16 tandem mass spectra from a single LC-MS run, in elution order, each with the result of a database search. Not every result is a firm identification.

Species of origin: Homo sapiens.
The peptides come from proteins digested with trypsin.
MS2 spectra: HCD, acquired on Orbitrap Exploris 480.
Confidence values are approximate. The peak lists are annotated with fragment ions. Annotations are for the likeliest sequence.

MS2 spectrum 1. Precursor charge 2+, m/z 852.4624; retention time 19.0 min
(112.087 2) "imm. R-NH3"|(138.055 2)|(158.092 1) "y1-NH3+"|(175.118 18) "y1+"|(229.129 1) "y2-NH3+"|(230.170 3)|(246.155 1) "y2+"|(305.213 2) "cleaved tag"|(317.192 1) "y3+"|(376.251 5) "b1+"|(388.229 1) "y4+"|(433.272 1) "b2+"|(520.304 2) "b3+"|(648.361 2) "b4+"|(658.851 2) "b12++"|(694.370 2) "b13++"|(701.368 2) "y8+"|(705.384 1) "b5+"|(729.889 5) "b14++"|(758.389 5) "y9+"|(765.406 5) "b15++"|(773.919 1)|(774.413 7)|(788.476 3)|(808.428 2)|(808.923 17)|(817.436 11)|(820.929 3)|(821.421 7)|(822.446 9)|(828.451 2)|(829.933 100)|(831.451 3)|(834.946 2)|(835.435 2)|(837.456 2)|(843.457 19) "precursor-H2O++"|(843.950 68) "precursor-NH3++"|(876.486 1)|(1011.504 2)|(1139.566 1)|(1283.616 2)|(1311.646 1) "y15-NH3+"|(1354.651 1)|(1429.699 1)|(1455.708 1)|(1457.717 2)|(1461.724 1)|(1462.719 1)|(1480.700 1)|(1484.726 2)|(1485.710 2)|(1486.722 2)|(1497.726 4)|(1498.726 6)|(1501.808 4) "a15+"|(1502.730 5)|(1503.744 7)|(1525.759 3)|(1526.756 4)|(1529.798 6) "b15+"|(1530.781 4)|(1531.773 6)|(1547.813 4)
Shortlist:
- [TMTpro]-AGSQGGR[Dimethyl]GGGAQAAAR, high
Elemental formula: C62[13C]7H119N25[15N]2O23; Matched intensity: 40%

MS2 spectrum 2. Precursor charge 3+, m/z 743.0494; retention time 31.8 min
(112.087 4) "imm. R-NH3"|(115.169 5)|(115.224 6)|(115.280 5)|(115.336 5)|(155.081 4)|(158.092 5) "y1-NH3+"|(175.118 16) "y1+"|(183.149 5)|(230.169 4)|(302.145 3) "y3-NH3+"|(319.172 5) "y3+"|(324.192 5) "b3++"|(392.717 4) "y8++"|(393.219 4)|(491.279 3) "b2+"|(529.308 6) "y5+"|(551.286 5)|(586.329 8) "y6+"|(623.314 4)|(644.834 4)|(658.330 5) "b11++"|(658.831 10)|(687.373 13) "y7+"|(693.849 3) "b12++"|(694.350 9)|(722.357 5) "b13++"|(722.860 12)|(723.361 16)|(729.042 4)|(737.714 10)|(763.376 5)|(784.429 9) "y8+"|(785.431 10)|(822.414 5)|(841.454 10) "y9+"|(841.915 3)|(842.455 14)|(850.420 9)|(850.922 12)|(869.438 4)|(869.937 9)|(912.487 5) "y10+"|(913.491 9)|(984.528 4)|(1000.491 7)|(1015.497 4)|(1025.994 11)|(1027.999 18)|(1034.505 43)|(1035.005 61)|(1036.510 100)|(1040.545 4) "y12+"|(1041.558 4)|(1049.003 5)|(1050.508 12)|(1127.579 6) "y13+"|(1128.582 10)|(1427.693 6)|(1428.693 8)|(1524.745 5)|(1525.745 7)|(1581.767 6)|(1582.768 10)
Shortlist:
- [TMTpro]-GERGPP[Oxidation]GESGAAGPTGPIGSR, moderate

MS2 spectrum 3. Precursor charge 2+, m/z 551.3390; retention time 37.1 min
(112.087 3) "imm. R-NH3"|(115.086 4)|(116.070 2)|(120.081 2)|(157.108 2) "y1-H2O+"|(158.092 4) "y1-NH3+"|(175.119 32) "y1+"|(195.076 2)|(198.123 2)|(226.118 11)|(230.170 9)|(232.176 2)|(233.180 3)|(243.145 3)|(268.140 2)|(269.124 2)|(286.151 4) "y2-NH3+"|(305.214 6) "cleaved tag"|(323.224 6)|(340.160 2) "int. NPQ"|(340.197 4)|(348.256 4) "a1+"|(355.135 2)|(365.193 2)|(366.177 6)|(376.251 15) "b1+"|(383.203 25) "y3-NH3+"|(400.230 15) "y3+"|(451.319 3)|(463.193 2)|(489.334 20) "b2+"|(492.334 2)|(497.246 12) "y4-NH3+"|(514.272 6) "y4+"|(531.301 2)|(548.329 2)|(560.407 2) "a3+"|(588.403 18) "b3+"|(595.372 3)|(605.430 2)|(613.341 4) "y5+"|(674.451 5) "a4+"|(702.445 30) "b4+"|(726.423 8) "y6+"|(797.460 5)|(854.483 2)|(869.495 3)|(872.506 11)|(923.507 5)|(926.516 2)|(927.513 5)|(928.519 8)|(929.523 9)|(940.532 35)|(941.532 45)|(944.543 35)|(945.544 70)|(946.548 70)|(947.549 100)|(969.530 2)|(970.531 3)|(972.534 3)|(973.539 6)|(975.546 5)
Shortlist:
- [TMTpro]-ALVNPQR, very high
Elemental formula: C42[13C]7H85N13[15N]2O13; Matched intensity: 30%; Specificity: one end was not made by the enzyme

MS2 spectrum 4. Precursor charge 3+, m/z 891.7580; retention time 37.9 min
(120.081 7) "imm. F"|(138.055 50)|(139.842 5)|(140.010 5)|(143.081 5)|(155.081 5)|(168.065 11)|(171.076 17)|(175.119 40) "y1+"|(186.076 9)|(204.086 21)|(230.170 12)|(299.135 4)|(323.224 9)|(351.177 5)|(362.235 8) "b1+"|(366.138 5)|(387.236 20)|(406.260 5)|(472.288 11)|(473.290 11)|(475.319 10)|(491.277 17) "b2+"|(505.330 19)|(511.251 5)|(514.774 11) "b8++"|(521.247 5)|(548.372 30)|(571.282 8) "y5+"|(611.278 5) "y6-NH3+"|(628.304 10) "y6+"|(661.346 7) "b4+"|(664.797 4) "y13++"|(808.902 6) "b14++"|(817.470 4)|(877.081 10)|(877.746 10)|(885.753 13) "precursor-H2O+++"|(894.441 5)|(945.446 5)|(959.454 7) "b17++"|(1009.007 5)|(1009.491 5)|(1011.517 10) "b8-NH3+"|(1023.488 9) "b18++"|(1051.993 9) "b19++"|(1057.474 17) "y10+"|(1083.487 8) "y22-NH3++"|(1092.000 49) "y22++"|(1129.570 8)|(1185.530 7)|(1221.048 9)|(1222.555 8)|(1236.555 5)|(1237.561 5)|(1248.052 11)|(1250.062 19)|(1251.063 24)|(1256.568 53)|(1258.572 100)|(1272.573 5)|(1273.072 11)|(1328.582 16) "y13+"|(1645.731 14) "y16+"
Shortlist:
- [TMTpro]-GEP[Oxidation]GPGGRP[Oxidation]GFP[Oxidation]GTP[Oxidation]GMQGPP[Oxidation]GER, very low
- [TMTpro]-GEP[Oxidation]GPGGRP[Oxidation]GFP[Oxidation]GTPGM[Oxidation]QGPP[Oxidation]GER, very low
Same sequence; the site is what is uncertain.

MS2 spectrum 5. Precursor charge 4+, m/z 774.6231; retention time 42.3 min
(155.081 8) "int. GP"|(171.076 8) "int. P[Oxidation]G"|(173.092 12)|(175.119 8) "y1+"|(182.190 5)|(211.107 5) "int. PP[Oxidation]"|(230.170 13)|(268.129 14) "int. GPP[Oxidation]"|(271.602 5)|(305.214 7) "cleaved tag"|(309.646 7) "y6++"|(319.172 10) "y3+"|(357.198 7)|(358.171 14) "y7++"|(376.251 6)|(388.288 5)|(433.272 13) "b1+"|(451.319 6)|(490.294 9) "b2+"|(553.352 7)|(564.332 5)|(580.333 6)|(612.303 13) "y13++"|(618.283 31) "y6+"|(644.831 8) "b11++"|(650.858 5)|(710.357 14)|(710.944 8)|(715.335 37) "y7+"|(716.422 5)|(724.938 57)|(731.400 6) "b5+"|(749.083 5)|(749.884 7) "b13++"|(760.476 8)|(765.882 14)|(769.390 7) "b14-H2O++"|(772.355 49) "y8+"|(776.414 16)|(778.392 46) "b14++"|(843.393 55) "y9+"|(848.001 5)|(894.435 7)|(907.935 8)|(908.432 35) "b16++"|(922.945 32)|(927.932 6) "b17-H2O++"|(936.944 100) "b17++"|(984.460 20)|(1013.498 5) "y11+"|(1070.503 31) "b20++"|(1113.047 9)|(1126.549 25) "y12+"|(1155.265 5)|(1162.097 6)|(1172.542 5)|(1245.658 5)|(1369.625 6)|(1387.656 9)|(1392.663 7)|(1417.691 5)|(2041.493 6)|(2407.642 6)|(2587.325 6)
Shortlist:
- [TMTpro]-QGPSGASGERGPP[Oxidation]GP[Oxidation]M[Oxidation]GPP[Oxidation]GLAGPP[Oxidation]GESGR, moderate

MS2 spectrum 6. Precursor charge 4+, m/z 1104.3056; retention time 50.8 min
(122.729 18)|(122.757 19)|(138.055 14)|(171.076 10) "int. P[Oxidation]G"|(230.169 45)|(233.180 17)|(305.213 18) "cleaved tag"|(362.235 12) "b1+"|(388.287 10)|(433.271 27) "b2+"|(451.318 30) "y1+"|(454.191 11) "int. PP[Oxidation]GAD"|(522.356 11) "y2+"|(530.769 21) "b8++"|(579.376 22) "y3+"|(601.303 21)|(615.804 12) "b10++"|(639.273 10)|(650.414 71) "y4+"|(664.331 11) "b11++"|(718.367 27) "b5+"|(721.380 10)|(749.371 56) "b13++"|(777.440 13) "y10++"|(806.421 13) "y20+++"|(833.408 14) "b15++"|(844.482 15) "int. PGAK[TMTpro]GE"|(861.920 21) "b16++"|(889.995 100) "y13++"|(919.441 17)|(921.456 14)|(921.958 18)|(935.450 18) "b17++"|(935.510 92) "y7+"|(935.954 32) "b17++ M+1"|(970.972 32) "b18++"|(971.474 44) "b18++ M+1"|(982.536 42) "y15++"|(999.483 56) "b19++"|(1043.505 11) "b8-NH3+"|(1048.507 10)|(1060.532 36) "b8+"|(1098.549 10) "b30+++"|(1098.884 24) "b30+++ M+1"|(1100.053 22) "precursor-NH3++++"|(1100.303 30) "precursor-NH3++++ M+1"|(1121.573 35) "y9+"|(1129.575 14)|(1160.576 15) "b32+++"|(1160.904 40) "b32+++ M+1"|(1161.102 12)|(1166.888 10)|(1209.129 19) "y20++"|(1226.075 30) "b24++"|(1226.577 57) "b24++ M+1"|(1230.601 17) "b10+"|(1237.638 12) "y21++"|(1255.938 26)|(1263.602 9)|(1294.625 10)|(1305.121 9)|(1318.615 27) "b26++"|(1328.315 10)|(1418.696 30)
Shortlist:
- [TMTpro]-GAP[Oxidation]GDRGEP[Oxidation]GPP[Oxidation]GPAGFAGPP[Oxidation]GADGQPGAK[TMTpro]GEP[Oxidation]GDAGAK[TMTpro], moderate

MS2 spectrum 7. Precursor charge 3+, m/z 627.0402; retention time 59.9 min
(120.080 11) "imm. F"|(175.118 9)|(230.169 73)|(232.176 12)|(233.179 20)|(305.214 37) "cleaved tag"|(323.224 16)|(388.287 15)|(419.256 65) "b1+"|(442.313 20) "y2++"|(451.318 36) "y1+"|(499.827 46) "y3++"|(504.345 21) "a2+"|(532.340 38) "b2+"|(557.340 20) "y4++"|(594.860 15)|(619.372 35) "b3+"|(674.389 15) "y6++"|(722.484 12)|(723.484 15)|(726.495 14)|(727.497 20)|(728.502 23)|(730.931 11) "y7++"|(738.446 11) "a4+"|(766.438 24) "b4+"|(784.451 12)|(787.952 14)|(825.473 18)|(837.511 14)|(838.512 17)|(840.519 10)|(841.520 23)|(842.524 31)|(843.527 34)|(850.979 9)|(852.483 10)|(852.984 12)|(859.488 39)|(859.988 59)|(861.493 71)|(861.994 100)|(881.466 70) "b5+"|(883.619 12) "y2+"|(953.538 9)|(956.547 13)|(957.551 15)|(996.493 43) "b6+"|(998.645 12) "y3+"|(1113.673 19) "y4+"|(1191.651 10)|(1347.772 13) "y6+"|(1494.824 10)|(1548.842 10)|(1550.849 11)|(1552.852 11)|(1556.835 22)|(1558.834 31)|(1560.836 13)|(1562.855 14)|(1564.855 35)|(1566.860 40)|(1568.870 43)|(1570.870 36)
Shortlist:
- [TMTpro]-NISFN[Deamidated]DK[TMTpro]K[TMTpro], very high
Elemental formula: C66[13C]21H142N14[15N]6O24; Matched intensity: 35%

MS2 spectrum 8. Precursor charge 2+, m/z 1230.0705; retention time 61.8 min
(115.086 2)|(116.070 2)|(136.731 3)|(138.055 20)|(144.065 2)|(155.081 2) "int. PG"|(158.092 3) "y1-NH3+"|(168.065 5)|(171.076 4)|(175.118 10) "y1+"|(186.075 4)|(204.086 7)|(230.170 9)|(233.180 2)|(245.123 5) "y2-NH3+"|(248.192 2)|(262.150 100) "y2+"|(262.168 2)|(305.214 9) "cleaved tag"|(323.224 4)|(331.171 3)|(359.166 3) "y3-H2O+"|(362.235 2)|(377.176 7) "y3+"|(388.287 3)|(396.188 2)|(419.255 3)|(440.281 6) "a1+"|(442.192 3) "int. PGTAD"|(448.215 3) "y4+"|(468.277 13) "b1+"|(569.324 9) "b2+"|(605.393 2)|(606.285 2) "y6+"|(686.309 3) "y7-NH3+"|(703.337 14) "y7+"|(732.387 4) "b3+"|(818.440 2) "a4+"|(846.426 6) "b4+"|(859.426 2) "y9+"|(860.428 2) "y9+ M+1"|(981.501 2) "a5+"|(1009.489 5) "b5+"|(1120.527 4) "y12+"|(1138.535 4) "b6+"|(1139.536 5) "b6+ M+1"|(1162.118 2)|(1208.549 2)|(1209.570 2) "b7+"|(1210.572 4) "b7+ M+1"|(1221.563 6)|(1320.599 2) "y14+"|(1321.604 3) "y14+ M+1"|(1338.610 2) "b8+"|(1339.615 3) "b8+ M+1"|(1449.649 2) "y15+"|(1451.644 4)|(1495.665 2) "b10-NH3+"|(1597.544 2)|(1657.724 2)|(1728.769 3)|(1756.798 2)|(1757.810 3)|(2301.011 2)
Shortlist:
- [TMTpro]-YTYNYEAESSSGVPGTADSR picked at isotope +1, very high
Elemental formula: C99[13C]7H157N25[15N]2O40; Matched intensity: 69%

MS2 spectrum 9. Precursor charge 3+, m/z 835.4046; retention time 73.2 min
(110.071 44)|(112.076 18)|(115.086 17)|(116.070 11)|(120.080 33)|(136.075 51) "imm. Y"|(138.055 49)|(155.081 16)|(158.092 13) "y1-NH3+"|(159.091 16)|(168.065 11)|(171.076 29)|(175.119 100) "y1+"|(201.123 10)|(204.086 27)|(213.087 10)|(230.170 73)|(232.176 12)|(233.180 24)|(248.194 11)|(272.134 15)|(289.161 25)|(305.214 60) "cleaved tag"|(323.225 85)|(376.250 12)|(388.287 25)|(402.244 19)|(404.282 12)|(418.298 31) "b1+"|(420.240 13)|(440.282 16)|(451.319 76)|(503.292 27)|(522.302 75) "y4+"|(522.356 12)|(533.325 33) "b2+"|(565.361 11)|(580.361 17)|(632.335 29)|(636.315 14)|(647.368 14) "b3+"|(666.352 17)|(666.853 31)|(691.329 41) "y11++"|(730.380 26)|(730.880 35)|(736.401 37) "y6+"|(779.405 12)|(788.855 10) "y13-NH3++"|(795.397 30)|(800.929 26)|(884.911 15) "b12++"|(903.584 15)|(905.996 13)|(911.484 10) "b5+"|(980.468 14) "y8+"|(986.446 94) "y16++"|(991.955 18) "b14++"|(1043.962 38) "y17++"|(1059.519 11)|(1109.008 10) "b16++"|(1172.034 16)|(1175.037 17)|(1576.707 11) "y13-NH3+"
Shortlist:
- [TMTpro]-IN[Deamidated]NYTPDMNREDVDYAIR, very high
Elemental formula: C101[13C]7H167N27[15N]2O37S; Matched intensity: 39%

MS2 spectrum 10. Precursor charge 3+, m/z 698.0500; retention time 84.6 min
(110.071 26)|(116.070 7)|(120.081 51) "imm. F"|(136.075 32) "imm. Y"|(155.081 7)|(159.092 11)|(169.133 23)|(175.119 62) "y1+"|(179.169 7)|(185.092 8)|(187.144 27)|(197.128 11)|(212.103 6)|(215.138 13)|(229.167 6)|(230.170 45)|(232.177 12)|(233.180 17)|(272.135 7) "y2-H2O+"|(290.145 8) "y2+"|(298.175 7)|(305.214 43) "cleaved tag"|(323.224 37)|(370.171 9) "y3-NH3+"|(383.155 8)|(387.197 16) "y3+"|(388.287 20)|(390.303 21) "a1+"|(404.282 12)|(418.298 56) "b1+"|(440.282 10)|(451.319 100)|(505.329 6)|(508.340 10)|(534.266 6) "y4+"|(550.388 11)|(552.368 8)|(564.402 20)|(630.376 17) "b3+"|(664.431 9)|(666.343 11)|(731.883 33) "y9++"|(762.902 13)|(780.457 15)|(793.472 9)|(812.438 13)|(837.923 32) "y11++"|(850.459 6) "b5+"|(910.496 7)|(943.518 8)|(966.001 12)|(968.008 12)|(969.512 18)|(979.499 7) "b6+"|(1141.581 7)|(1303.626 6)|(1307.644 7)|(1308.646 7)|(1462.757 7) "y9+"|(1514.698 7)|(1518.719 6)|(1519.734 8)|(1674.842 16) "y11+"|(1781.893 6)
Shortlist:
- [TMTpro]-LPDGYEFK[TMTpro]FPN[Deamidated]R, very high
Elemental formula: C86[13C]14H148N18[15N]4O26; Matched intensity: 40%

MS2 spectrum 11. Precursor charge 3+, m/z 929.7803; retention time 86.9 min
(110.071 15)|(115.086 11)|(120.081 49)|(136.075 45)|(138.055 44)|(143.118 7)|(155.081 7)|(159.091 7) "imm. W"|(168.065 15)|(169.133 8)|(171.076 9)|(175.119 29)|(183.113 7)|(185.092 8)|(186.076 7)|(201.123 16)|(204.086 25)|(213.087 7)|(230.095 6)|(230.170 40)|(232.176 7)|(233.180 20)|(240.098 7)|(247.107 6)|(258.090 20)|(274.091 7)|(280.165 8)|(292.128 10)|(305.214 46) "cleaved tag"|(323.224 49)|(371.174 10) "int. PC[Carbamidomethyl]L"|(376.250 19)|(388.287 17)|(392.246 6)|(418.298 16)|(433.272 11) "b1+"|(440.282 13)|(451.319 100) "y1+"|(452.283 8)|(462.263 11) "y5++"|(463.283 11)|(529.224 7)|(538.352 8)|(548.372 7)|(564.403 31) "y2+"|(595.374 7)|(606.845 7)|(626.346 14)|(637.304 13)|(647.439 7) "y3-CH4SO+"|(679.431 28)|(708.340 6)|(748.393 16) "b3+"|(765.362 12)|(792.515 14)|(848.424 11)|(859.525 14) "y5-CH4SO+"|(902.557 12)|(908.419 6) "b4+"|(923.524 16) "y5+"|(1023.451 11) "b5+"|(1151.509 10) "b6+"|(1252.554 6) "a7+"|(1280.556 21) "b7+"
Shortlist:
- [TMTpro]-QWQ[Deamidated]C[Carbamidomethyl]DQEPC[Carbamidomethyl]LVDPDM[Oxidation]IK[TMTpro], moderate
- [TMTpro]-QWQ[Deamidated]C[Carbamidomethyl]DQEPC[Carbamidomethyl]LVDP[Oxidation]DMIK[TMTpro], very low
- [TMTpro]-Q[Deamidated]WQC[Carbamidomethyl]DQEPC[Carbamidomethyl]LVDPDM[Oxidation]IK[TMTpro], very low
Same sequence; the site is what is uncertain.

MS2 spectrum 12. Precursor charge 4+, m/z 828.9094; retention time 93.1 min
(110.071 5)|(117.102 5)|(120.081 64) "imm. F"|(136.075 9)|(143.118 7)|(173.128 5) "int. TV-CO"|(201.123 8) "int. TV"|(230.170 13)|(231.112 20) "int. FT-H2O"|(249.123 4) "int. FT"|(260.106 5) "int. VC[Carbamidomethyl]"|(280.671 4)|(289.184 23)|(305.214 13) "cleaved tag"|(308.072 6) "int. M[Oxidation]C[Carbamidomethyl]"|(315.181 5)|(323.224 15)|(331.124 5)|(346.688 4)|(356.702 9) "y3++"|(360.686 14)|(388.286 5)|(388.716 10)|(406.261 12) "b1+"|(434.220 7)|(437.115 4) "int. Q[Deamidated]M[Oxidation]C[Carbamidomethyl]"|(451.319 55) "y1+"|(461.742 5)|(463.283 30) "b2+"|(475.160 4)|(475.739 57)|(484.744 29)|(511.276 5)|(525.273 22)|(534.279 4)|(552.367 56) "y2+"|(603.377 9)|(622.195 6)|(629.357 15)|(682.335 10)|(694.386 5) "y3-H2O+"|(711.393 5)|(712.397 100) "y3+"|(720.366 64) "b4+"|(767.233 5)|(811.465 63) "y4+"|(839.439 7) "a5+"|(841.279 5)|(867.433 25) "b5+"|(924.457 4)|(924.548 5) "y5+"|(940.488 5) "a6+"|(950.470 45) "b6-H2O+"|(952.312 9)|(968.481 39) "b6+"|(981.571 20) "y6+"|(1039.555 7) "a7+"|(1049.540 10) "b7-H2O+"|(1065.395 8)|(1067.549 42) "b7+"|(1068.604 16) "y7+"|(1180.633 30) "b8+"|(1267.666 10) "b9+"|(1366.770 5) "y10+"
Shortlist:
- [TMTpro]-TGPC[Carbamidomethyl]FTVISN[Deamidated]Q[Deamidated]M[Oxidation]C[Carbamidomethyl]QGQLSGIVC[Carbamidomethyl]TK[TMTpro], very low
- [TMTpro]-TGPC[Carbamidomethyl]FTVISN[Deamidated]QM[Oxidation]C[Carbamidomethyl]Q[Deamidated]GQLSGIVC[Carbamidomethyl]TK[TMTpro], very low
- [TMTpro]-TGPC[Carbamidomethyl]FTVISNQ[Deamidated]M[Oxidation]C[Carbamidomethyl]Q[Deamidated]GQLSGIVC[Carbamidomethyl]TK[TMTpro], very low
- [TMTpro]-TGPC[Carbamidomethyl]FTVISN[Deamidated]QM[Oxidation]C[Carbamidomethyl]QGQ[Deamidated]LSGIVC[Carbamidomethyl]TK[TMTpro], very low
Same sequence; the site is what is uncertain.

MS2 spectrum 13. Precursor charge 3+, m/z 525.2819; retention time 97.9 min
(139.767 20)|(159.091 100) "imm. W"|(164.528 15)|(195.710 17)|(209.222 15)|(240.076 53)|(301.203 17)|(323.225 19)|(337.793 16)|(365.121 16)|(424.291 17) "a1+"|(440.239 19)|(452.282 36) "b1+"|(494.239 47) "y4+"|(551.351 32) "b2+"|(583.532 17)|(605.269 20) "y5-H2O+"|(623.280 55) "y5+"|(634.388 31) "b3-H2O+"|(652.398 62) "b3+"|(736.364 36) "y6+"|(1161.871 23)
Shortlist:
- [TMTpro]-FVTWIEGVM[Dioxidation]R, high
Elemental formula: C66[13C]7H113N15[15N]2O19S; Matched intensity: 64%

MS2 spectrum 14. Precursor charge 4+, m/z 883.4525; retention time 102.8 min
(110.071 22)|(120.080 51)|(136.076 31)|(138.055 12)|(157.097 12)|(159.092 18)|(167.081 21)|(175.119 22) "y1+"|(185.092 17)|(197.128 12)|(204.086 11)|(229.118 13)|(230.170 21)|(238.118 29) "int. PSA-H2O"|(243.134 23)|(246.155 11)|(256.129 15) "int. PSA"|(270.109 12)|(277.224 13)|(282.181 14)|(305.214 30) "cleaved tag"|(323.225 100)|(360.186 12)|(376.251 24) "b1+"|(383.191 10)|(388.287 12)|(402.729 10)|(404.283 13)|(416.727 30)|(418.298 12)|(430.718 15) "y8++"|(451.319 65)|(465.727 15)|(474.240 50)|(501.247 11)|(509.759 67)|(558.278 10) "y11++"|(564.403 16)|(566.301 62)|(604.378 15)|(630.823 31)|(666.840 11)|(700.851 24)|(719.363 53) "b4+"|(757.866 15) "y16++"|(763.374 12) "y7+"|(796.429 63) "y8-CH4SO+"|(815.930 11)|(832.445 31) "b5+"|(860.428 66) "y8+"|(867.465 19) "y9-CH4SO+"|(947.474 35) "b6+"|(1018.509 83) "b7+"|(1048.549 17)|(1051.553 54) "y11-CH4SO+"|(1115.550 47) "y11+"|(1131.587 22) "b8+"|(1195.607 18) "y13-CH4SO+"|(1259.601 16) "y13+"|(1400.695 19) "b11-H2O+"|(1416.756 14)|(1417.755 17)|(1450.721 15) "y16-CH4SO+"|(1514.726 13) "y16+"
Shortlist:
- [TMTpro]-ANNN[Deamidated]IDALEASIVISVSPSAGSPSAPGSSM[Oxidation]PIR, very low
- [TMTpro]-ANN[Deamidated]NIDALEASIVISVSPSAGSPSAPGSSM[Oxidation]PIR, very low
- [TMTpro]-AN[Deamidated]NNIDALEASIVISVSPSAGSPSAPGSSM[Oxidation]PIR, very low
Same sequence; the site is what is uncertain.

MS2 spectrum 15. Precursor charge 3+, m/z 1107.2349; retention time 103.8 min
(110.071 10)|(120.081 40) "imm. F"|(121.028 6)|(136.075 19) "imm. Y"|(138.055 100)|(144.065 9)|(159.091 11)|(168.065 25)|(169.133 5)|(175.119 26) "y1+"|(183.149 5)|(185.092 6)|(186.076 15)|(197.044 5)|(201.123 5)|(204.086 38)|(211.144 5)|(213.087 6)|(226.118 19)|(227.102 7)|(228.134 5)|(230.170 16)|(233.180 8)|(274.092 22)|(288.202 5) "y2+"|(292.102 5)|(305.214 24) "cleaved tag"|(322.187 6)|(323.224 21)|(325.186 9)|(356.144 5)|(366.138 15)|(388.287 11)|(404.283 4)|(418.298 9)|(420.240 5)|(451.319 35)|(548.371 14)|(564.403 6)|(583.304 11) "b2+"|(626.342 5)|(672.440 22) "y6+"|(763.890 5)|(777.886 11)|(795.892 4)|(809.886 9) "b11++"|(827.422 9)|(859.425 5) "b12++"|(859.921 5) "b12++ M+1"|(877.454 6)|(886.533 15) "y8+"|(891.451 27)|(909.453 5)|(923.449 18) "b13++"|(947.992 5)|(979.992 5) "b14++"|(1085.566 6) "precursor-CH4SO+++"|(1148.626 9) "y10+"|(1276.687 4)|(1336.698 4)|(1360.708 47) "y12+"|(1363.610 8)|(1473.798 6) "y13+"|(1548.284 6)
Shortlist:
- [TMTpro]-YN[Deamidated]RQSM[Oxidation]TLSSEVQIPDFDVDLGTILR picked at isotope +1, high
Elemental formula: C138[13C]7H233N35[15N]2O49S; Matched intensity: 32%

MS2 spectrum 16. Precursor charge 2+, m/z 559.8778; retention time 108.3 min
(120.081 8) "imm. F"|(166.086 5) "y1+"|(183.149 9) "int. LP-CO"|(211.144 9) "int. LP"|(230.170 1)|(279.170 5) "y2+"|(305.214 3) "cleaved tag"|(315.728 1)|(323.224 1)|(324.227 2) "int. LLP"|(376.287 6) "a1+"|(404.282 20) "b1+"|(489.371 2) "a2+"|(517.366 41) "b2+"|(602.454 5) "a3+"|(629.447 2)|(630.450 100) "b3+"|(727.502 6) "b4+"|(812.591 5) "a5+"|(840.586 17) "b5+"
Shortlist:
- [TMTpro]-VLLPLIF, very high
Elemental formula: C51[13C]7H96N8[15N]2O11; Matched intensity: 98%; Specificity: one end was not made by the enzyme